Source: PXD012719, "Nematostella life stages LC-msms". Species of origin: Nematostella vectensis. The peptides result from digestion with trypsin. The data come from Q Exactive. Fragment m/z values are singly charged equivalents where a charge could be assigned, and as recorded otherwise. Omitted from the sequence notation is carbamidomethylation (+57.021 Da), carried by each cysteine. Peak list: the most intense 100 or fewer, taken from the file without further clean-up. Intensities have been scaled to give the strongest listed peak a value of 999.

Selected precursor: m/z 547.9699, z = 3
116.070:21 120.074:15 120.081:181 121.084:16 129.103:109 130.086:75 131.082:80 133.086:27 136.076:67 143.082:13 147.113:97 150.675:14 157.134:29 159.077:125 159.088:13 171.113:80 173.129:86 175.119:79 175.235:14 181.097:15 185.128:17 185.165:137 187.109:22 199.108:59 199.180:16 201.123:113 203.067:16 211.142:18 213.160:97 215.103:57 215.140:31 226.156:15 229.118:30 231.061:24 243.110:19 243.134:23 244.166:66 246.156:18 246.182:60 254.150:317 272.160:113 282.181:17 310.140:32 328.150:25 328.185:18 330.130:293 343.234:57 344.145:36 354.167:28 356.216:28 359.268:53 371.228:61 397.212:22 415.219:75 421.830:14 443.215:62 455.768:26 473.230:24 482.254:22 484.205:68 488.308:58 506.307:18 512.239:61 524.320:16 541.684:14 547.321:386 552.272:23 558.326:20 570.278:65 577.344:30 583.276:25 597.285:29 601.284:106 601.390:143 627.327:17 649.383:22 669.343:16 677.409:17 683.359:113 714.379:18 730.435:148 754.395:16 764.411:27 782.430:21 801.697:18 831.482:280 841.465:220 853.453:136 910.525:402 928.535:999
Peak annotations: 147.113: y1, 246.182: y2, 359.268: y3, 488.308: y4, 601.390: y5, 730.435: y6, 831.482: y7, 928.535: y8, 159.077: b2, 272.160: b3, 371.228: b4, 601.284: b6, 129.103: y1-H2O, 130.086: y1-NH3, 910.525: y8-H2O, 455.768: y8-H2O++, 254.150: b3-H2O, 583.276: b6-H2O, 131.082: a2, 244.166: a3, 343.234: a4, 171.113: internal PT-CO, 173.129: internal SL-CO, 181.097: internal PT-H2O, 185.165: internal LV-CO, 187.109: internal VD-CO, 199.108: internal PT, 201.123: internal SL, 203.067: internal DD-CO, 213.160: internal LV, 215.103: internal VD, 215.140: internal EL-CO, 229.118: internal DI, 231.061: internal DD, 243.134: internal EL, 310.140: internal PTE-H2O, 328.150: internal PTE, 328.185: internal LVD, 330.130: internal VDD, 344.145: internal DDI, 356.216: internal LEL, 415.219: internal SLVD, 443.215: internal LVDD, 570.278: internal PTELE, 683.359: internal PTELEL
What it could be:
1. ASLVDDIPTELELVK (99%)
Precursor mass error: +0.4 ppm
Order taken from the database: A1-S2